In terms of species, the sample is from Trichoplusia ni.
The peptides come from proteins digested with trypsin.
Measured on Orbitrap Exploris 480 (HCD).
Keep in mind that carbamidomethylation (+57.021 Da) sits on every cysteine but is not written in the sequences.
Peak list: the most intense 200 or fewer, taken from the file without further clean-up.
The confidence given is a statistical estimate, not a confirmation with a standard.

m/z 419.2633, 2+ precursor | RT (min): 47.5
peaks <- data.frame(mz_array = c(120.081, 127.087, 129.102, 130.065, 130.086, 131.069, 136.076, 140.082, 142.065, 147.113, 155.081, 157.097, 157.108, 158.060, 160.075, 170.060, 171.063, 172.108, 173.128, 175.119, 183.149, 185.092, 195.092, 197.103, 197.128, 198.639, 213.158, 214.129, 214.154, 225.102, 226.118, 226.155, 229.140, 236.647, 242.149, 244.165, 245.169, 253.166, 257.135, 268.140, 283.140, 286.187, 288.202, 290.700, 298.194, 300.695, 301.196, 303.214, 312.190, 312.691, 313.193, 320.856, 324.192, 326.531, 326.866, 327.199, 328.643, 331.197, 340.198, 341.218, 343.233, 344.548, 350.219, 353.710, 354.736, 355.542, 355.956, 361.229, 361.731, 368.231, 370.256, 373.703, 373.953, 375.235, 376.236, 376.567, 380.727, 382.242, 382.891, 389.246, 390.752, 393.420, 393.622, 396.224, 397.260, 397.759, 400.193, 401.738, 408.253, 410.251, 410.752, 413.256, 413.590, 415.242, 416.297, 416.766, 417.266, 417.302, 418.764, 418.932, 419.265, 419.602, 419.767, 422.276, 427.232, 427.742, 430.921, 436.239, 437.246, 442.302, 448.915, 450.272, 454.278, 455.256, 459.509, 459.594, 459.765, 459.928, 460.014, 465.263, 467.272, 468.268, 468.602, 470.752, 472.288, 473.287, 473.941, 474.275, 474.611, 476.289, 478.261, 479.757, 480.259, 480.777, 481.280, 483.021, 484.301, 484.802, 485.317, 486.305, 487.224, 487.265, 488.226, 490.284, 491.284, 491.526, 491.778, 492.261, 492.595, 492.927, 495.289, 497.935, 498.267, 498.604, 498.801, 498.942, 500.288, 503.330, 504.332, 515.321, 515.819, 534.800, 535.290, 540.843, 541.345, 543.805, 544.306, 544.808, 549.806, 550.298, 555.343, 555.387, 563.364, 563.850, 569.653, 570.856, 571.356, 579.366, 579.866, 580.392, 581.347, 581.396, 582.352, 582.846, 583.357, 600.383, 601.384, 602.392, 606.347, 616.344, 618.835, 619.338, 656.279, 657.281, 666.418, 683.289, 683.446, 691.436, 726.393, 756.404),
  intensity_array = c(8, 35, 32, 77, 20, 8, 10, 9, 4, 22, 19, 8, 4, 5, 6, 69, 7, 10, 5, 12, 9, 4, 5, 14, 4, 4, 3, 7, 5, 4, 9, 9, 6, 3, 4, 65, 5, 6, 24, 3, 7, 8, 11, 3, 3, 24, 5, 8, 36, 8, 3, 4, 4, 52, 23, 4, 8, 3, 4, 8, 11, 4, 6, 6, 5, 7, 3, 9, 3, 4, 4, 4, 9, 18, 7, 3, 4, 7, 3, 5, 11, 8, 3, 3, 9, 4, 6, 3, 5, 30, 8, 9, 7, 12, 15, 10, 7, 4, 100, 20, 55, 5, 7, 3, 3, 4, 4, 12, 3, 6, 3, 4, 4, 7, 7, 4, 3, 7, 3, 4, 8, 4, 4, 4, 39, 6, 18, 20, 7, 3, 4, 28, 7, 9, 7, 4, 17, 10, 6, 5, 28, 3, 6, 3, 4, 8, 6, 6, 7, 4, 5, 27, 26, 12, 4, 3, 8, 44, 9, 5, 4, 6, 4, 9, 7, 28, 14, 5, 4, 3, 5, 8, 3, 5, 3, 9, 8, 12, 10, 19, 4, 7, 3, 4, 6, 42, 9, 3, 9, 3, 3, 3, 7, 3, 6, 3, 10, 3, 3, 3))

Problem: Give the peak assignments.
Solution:
y1 +K	147.11
y2 +P	244.17
y3 +V	343.23
y4 +V	442.30
y5 +I	555.39
y6 +Q	683.45
y7 2+ +P	390.75
b2 +GP	155.08
b3 +Q	283.14
b4 +I	396.22
b5 +V	495.29
y1-H2O	129.10
y1-NH3	130.09
y2-H2O	226.16
y6-NH3	666.42
y7-NH3 2+	382.24
b5-NH3	478.26
a2	127.09
a4	368.23
precursor 2+	419.27
y2 13C	245.17
precursor 2+ 13C	419.77

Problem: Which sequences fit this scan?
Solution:
  GPQIVVPK | almost certain

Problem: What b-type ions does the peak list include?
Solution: b2, b3, b4 and b5.

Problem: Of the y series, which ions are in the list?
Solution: y1, y2, y3, y4, y5, y6 and y7.

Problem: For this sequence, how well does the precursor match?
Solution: The error is +0.1 ppm relative to the theoretical m/z of 419.2633.

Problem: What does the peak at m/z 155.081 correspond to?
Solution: Ion: b2. m/z: 155.081. Corresponds to the first 2 residues (GP), charge 1+.